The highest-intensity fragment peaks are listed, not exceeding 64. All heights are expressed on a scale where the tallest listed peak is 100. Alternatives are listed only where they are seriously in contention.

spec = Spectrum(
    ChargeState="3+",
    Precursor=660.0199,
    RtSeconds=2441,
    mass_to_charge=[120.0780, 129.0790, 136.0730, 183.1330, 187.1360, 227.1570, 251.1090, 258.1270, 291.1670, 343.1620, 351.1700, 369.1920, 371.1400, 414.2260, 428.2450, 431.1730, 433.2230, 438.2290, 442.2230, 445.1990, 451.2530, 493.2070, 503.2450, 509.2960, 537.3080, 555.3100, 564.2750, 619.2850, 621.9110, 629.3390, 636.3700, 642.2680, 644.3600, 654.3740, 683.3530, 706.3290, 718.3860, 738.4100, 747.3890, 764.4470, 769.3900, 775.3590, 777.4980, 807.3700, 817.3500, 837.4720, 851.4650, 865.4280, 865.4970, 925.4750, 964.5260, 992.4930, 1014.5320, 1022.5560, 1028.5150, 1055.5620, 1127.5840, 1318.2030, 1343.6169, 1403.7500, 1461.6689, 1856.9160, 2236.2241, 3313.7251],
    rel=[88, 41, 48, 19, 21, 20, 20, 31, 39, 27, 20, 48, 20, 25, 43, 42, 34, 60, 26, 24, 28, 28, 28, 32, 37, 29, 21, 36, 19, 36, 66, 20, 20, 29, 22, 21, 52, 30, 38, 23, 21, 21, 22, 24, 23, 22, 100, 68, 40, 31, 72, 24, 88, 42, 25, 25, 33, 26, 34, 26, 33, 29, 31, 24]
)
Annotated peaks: 291.1670 y3 | 438.2290 y4 | 537.3080 y5 | 636.3700 y6 | 764.4470 y7 | 851.4650 y8 | 1014.5320 y9 | 442.2230 b5 | 555.3100 b6 | 718.3860 b7 | 865.4280 b8 | 964.5260 b9 | 1127.5840 b10 | 747.3890 y7-NH3 | 343.1620 int(PTSG) | 120.0780 imm F | 136.0730 imm Y
Proposed peptide: VPTSGIYFVYSQVVFSGK (prob. 99%)
Modified residues: none
Molecular formula: C95H140N20O26
Calculated mass: 1977.0248 Da
Precursor error: +6.6 ppm
Protein's organism: Homo sapiens
Measured neutral mass: 1977.038 Da

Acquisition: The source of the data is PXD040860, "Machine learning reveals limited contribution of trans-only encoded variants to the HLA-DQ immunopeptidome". The sample was sourced from Homo sapiens. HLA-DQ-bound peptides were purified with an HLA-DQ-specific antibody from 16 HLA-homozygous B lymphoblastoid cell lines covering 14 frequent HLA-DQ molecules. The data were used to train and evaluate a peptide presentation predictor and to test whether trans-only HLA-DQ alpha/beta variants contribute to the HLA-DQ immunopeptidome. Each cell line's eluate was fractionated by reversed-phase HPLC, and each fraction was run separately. No protease digestion was performed before the peptides were measured. Mass spectrometer: TripleTOF 5600.